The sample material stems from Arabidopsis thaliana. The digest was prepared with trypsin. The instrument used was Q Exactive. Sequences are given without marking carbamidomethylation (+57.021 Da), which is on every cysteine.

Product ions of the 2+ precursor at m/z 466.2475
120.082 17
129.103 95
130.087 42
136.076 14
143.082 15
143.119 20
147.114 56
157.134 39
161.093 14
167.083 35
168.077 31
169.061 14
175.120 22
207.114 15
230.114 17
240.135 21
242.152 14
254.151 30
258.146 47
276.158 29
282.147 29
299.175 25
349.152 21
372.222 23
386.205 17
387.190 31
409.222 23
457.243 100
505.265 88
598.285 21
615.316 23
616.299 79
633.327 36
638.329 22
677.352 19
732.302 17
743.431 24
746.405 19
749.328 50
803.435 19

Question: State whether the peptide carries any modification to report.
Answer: Nope.

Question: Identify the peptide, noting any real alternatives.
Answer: QGLQTQEK
Certainty: very high, 99%

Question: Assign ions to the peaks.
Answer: 457.243: parent-H2O++, 129.103: y1-H2O, 505.265: y4, 616.299: y5-NH3, 147.114: y1, 258.146: y2-H2O, 130.087: y1-NH3, 633.327: y5, 387.190: y3-NH3, 168.077: b2-H2O, 276.158: y2, 282.147: b3-NH3, 299.175: b3, 409.222: b4-H2O, 615.316: y5-H2O, 638.329: b6-H2O, 803.435: y7, 746.405: y6, 386.205: y3-H2O, 230.114: QT internal, 242.152: LQ internal, 169.061: b2-NH3

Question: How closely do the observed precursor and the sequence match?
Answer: m/z calculated: 466.2458. Resulting error: +3.6 ppm.

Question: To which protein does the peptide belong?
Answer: Vacuolar protein sorting-associated protein 2 homolog 1 (VPS2.1, Q9SKI2), residues 35 to 42; the same sequence is also encoded elsewhere (other genes: 2).